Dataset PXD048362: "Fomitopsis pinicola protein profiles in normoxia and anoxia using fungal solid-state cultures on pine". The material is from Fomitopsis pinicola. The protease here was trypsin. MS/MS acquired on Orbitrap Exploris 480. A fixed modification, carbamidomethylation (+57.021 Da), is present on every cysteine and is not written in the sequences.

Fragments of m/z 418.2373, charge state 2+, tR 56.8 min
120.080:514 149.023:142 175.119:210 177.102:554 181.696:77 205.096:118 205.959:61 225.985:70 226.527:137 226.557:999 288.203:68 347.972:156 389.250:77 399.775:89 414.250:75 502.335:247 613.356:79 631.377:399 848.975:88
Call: GFELTLR
ID confidence: near certain, 99%
Mods: none
Formula: C38H62N10O11
Theoretical neutral mass: 834.4600 Da
Precursor error: +0.1 ppm
Matched intensity: 53%
Bonds covered: 5 of 6
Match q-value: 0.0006
Neutral mass: 834.460 Da
Marked peaks: 175.119 [y1], 288.203 [y2], 389.250 [y3], 502.335 [y4], 631.377 [y5], 205.096 [b2], 177.102 [a2], 120.080 [imm. F]